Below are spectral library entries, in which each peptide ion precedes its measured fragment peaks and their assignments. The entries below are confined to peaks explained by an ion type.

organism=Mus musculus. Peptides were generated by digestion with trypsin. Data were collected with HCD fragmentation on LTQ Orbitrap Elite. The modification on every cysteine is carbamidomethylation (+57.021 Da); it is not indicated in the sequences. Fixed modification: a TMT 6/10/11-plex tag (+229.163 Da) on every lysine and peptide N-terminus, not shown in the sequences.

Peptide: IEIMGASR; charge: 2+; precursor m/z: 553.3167
230.170   100 = intact tag / 175.119   85 = y1 / 472.298   47 = b2 / 773.444   38 = b5 / 585.383   36 = b3 / 158.093   27 = y1-NH3 /
763.377   24 = y7 / 343.254   20 = b1 / 634.335   17 = y6 / 315.260   17 = a1 / 245.125   15 = y2-NH3 / 716.420   15 = b4 /
544.309   13 = parent-H2O²⁺ / 844.479   10 = b6 / 521.254   10 = y5 / 112.087   9 = immonium R-NH3 / 373.185   7 = y4-NH3 / 557.387   7 = a3 /
316.167   7 = y3-NH3 / 390.212   6 = y4 / 444.302   6 = a2
Assignment confidence: 99%

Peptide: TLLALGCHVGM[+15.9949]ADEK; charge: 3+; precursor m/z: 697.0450
110.071   100 = immonium H / 230.170   54 = intact tag / 628.424   50 = b4 / 831.442   33 = y6-CH4SO / 557.386   27 = b3 / 798.530   27 = b6 /
505.319   25 = y2 / 376.277   24 = y1 / 958.559   23 = b7 / 741.507   20 = b5 / 444.303   18 = b2 / 331.217   12 = b1 /
133.043   11 = immonium C(cam) / 691.383   10 = y4 / 209.141   8 = int HV-CO / 620.345   8 = y3 / 774.419   7 = y5-CH4SO / 895.436   4 = y6 /
529.392   4 = a3 / 548.315   4 = b8²⁺ / 245.077   4 = int DE / 270.103   4 = int CH-CO / 416.307   3 = a2 / 298.098   3 = int CH /
237.134   3 = int HV / 227.066   3 = int DE-H2O / 355.117   3 = int GCH
Assignment confidence: 99%

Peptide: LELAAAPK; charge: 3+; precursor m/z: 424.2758
376.276   100 = y1 / 472.297   93 = b2 / 473.330   92 = y2 / 585.380   88 = b3 / 656.418   87 = b4 / 230.170   58 = intact tag /
237.168   48 = y2²⁺ / 343.255   24 = b1 / 727.454   20 = b5 / 557.383   19 = a3 / 444.302   13 = a2 / 628.427   11 = a4 /
315.258   9 = a1 / 699.463   4 = a5
Assignment confidence: 99%

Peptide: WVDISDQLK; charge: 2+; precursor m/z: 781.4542
230.170   100 = intact tag / 630.341   41 = b3 / 376.276   31 = y1 / 416.249   14 = b1 / 945.486   13 = b6 / 932.553   13 = y6 /
1073.548   12 = b7 / 515.316   11 = b2 / 617.423   10 = y3 / 388.256   10 = a1 / 600.388   7 = y3-NH3 / 1047.595   7 = y7 /
819.462   7 = y5
Assignment confidence: 99%